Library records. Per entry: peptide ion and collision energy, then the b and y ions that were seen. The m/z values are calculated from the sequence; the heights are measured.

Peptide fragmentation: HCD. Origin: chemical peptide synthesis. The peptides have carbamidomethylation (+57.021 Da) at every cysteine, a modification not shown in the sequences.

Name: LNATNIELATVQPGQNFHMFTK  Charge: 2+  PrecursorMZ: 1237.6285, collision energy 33
147.1128 / 41 <y(1)>
228.1343 / 441 <b(2)>
248.1605 / 67 <y(2)>
299.1714 / 198 <b(3)>
395.2289 / 103 <y(3)>
400.2191 / 155 <b(4)>
514.2620 / 254 <b(5)>
526.2694 / 105 <y(4)>
627.3461 / 153 <b(6)>
663.3283 / 277 <y(5)>
756.3887 / 108 <b(7)>
810.3967 / 159 <y(6)>
924.4396 / 67 <y(7)>
924.4591 / 67 <y(16) 2+>
1109.5197 / 104 <y(9)>
1206.5724 / 999 <y(10)>
1334.6310 / 51 <y(11)>
1433.6995 / 168 <y(12)>
1534.7471 / 135 <y(13)>
1605.7842 / 140 <y(14)>
1847.9109 / 109 <y(16)>

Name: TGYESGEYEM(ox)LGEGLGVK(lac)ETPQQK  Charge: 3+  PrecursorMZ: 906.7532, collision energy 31
147.1128 / 173 <y(1)>
159.0764 / 48 <b(2)>
250.6450 / 16 <y(4) 2+>
275.1714 / 99 <y(2)>
301.1689 / 26 <y(5) 2+>
322.1397 / 89 <b(3)>
403.2299 / 61 <y(3)>
451.1823 / 147 <b(4)>
465.7482 / 187 <y(7) 2+>
500.2827 / 999 <y(4)>
538.2144 / 107 <b(5)>
543.7931 / 31 <y(9) 2+>
595.2358 / 6 <b(6)>
600.3351 / 39 <y(10) 2+>
601.3304 / 303 <y(5)>
724.2784 / 164 <b(7)>
730.3730 / 324 <y(6)>
887.3417 / 146 <b(8)>
930.4891 / 428 <y(7)>
1016.3843 / 52 <b(9)>
1029.5575 / 44 <y(8)>
1059.4646 / 50 <b(19) 2+>
1086.5790 / 241 <y(9)>
1163.4198 / 69 <b(10)>
1199.6631 / 101 <y(10)>
1256.6844 / 27 <y(11)>
1276.5038 / 29 <b(11)>
1385.7271 / 48 <y(12)>
1442.7485 / 11 <y(13)>
1519.5894 / 65 <b(14)>
1689.6948 / 11 <b(16)>

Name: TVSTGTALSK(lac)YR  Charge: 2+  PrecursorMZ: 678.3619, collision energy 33
175.1190 / 149 <y(1)>
201.1234 / 343 <b(2)>
288.1554 / 71 <b(3)>
338.1823 / 85 <y(2)>
538.2984 / 124 <y(3)>
618.3093 / 12 <b(7)>
625.3304 / 341 <y(4)>
738.4145 / 326 <y(5)>
809.4516 / 314 <y(6)>
818.4254 / 7 <b(9)>
910.4993 / 191 <y(7)>
967.5207 / 449 <y(8)>
1018.5415 / 14 <b(10)>
1068.5684 / 265 <y(9)>
1155.6005 / 999 <y(10)>
1254.6688 / 7 <y(11)>

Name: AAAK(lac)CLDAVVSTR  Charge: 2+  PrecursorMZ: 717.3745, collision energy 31
143.0815 / 586 <b(2)>
175.1190 / 179 <y(1)>
214.1186 / 274 <b(3)>
276.1666 / 144 <y(2)>
363.1987 / 704 <y(3)>
401.6918 / 5 <b(7) 2+>
414.2347 / 337 <b(4)>
462.2671 / 591 <y(4)>
510.7608 / 5 <y(9) 2+>
561.3355 / 339 <y(5)>
630.3187 / 16 <b(12) 2+>
632.3726 / 601 <y(6)>
646.3373 / 2 <y(11) 2+>
747.3995 / 920 <y(7)>
802.3763 / 8 <b(7)>
860.4836 / 999 <y(8)>
873.4135 / 2 <b(8)>
972.4819 / 1 <b(9)>
1020.5143 / 4 <y(9)>
1259.6300 / 6 <b(12)>
1291.6675 / 1 <y(11)>